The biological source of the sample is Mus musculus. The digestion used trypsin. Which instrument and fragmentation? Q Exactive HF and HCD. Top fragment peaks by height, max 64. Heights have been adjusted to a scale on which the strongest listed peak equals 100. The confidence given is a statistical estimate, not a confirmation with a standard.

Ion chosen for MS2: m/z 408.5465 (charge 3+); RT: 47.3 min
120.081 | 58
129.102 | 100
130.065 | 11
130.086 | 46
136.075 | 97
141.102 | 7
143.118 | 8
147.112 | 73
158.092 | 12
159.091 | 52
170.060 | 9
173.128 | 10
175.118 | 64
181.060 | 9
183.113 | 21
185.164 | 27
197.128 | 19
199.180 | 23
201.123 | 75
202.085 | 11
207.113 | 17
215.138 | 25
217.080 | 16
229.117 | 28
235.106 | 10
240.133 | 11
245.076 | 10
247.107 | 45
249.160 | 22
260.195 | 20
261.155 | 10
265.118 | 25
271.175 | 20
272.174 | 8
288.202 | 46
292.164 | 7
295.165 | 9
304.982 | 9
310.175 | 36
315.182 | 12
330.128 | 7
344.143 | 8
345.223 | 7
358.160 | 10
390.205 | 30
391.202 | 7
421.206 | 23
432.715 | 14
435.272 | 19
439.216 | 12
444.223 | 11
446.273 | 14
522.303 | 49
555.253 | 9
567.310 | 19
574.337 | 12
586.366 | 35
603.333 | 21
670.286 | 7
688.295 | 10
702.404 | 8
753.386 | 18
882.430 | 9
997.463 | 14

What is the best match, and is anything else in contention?
ILDEWKEYK
Certainty: firm, 99%
Alternative assignments: none found

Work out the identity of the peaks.
129.102 is y1-H2O, 136.075 is imm. Y, 147.112 is y1, 159.091 is imm. W, 130.086 is y1-NH3, 310.175 is y2, 421.206 is y3-H2O, 199.180 is a2, 567.310 is y4, 753.386 is y5, 432.715 is y6-H2O^2, 997.463 is y7, 439.216 is y3, 444.223 is int EWK, 358.160 is int LDE, 882.430 is y6, 292.164 is y2-H2O

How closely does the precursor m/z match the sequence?
Expected m/z 408.5484; deviation -4.7 ppm.

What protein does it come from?
m7GpppN-mRNA hydrolase (Dcp2, Q9CYC6), residues 86 to 94.

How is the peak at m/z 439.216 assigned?
The ion y3 gives the peak at m/z 439.216; it corresponds to the last 3 residues (EYK), charge 1+.

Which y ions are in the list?
y1, y2, y3, y4, y5, y6 and y7.